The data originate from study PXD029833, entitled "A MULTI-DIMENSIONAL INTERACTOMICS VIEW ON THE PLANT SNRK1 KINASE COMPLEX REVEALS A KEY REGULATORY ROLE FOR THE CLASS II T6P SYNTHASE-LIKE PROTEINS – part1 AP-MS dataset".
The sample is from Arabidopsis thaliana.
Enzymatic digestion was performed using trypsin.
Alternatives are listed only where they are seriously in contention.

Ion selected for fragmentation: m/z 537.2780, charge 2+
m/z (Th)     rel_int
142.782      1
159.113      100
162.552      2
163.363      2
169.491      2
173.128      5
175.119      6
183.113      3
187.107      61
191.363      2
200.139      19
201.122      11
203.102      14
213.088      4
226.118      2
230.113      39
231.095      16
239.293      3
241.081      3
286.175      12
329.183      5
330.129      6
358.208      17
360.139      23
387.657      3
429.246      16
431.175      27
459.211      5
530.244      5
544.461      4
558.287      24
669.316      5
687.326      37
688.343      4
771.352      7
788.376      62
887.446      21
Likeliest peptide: SVVTEEAKPN, 0.99
PTMs: none
Theoretical neutral mass: 1072.5401 Da
Error: +1.3 ppm
Matched intensity: 93%
Neutral mass: 1072.541 Da
Cleavage: one end was not made by the enzyme
Stretches of unproven order: S1-V2, P9-N10
Identified fragments: 159.113 a2 | 788.376 y7 | 187.107 b2 | 230.113 y2 | 687.326 y6 | 431.175 internal TEEA | 558.287 y5 | 360.139 internal TEE | 887.446 y8 | 200.139 internal AK | 358.208 y3 | 231.095 internal TE | 429.246 y4 | 203.102 internal TE-CO | 286.175 b3 | 201.122 internal VT | 771.352 y7-NH3 | 330.129 internal EEA | 173.128 internal VT-CO | 669.316 y6-H2O | 459.211 internal VTEE | 329.183 internal EAK | 213.088 y2-NH3 | 183.113 internal VT-H2O